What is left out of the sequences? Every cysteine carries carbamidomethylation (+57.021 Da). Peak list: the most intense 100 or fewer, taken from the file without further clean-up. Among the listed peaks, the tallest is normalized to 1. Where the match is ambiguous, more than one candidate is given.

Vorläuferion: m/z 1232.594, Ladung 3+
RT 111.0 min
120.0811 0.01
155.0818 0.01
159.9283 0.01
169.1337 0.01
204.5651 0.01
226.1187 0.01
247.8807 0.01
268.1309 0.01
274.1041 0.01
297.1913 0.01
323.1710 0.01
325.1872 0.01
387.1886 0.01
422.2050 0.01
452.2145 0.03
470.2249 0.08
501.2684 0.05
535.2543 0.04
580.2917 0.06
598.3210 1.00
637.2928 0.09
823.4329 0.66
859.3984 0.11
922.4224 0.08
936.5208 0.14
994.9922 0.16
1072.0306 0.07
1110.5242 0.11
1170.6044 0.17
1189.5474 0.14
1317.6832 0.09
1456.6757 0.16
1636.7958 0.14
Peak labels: 501.2684 [y4]; 598.3210 [y5 +P]; 823.4329 [y7 +PQ]; 936.5208 [y8 +L]; 1170.6044 [y10 +SF]; 1317.6832 [y11 +F]; 1636.7958 [y14 +GFD]; 994.9922 [y18 2+]; 1072.0306 [y20 2+ +PG]; 274.1041 [b3 +TGD]; 922.4224 [b11]; 1189.5474 [b14 +P[Oxidation]PG]; 1456.6757 [b17 +P[Oxidation]PG]; 387.1886 [y3-NH3]; 637.2928 [b8-H2O]; 155.0818 [int GP]; 226.1187 [int PQ]; 268.1309 [int GPP[Oxidation]]; 323.1710 [int PQP]; 325.1872 [int AGPV]; 422.2050 [int PGP[Oxidation]PG]; 452.2145 [int PPQE]; 535.2543 [int PP[Oxidation]GP[Oxidation]PG]; 120.0811 [F immonium]
ID: TGDAGPVGPP[Oxidation]GP[Oxidation]PGP[Oxidation]PGPPGPPSAGFDFSFLPQPPQEK, very low

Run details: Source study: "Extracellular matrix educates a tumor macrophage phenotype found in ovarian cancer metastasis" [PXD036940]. organism=Homo sapiens. The study asks whether the tumor extracellular matrix directly educates tumor-associated macrophage phenotypes in ovarian cancer omental metastasis. Patient metastatic tissues were decellularized, and their ECM composition was profiled by ECM-focused proteomics; these profiles were grouped into ECM composition groups and related to disease score and immune cell counts. Monocytes were then cultured on the decellularized tissues. The protease here was trypsin. MS instrument: Q Exactive.